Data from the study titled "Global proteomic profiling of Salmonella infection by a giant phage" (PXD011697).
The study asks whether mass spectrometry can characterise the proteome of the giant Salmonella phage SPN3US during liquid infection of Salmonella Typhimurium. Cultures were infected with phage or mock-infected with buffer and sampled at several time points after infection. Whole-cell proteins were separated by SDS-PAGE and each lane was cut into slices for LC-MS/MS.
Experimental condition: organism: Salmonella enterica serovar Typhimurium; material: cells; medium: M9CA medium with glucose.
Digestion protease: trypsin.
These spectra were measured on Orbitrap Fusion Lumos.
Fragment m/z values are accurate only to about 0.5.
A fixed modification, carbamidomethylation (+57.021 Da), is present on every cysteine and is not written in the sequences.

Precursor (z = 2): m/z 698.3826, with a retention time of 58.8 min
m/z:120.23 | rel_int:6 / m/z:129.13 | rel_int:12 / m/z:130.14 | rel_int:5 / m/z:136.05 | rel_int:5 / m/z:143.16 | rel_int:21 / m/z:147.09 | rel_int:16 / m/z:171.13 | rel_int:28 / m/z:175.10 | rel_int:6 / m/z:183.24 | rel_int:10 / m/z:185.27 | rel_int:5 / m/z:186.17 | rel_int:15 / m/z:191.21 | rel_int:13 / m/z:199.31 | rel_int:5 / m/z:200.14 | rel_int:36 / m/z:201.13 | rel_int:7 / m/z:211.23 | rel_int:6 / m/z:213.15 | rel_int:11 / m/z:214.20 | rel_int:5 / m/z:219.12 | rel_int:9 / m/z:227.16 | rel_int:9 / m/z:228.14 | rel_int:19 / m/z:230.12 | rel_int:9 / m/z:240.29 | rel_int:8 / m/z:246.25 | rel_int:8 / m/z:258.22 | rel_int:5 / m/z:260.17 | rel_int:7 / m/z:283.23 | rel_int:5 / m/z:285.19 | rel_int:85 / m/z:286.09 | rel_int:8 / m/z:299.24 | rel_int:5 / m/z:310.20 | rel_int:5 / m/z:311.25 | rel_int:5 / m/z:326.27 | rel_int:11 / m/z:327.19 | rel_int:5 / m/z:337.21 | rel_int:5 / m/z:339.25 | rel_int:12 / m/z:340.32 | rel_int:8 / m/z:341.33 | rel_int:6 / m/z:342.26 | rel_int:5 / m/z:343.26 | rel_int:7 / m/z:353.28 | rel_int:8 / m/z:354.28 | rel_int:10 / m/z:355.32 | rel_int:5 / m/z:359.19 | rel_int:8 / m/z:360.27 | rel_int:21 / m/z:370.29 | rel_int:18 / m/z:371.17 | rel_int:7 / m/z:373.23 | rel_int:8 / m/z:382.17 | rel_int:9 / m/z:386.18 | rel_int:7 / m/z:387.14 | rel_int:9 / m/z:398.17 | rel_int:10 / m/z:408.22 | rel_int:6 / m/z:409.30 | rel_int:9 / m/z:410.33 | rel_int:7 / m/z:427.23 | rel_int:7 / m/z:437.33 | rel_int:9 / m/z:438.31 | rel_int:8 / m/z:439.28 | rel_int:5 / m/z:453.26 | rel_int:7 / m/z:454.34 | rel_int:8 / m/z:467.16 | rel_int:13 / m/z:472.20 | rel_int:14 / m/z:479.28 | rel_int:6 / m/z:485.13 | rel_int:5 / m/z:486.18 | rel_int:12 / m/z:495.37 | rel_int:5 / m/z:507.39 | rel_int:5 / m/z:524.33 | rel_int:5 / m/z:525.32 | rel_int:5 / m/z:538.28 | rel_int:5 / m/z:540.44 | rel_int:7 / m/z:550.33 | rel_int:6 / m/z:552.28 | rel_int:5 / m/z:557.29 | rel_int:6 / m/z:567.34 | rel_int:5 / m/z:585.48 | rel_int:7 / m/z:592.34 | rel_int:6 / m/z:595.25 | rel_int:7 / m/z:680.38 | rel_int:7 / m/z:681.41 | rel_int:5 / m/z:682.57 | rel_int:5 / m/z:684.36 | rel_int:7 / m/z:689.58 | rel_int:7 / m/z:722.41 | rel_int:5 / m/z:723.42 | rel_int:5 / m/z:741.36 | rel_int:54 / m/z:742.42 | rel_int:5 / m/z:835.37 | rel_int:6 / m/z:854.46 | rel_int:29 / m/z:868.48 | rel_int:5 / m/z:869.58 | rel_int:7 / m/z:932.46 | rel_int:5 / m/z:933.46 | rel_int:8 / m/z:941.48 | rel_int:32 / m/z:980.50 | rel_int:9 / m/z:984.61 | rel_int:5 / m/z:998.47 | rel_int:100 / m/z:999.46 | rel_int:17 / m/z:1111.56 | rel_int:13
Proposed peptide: VANLGSLGD[-18.0106]QVNVK
How sure: leaning, 80%
Could also be: none
What each peak is:
- 998.47: y10
- 285.19: b3
- 741.36: y7
- 941.48: y9
- 854.46: y8
- 171.13: b2
- 360.27: y3
- 143.16: a2
- 228.14: y2-H2O
- 370.29: a4
- 999.46: y10 13C
- 147.09: y1
- 1111.56: y11
- 129.13: y1-H2O
- 398.17: b4
- 437.33: b5-H2O
- 980.50: y10-H2O
- 246.25: y2
- 427.23: a5
- 684.36: y6
- 343.26: y3-NH3
- 742.42: y7 13C
- 524.33: b6-H2O